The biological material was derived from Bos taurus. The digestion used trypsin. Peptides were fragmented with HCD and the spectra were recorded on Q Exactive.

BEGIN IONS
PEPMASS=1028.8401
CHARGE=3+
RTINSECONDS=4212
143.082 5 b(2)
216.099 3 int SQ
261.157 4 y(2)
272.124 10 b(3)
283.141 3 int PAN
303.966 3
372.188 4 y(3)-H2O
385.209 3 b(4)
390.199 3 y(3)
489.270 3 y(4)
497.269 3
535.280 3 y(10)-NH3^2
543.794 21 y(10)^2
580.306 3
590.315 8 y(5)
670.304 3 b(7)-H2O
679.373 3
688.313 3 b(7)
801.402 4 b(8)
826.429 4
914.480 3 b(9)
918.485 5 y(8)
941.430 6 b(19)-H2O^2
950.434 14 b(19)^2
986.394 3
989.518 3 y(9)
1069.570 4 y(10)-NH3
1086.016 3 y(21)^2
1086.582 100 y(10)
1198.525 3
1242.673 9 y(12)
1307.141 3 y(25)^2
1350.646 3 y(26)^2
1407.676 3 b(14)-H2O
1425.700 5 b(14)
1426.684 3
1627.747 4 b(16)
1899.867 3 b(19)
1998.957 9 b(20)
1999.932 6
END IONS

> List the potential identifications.
AAELSSELLTDHSASDSQGVPANTLTVENK
P(correct): 0.99
Close rivals: n/a

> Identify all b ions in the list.
b2, b3, b4, b7, b8, b9, b14, b16, b19 and b20.

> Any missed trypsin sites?
There are none.

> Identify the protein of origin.
Nesprin-2 (SYNE2, F1MF78), residues 1341 to 1370.

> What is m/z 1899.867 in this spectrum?
The signal at m/z 1899.867 corresponds to b(19), namely the first 19 residues (AAELSSELLTDHSASDSQG), charge 1+.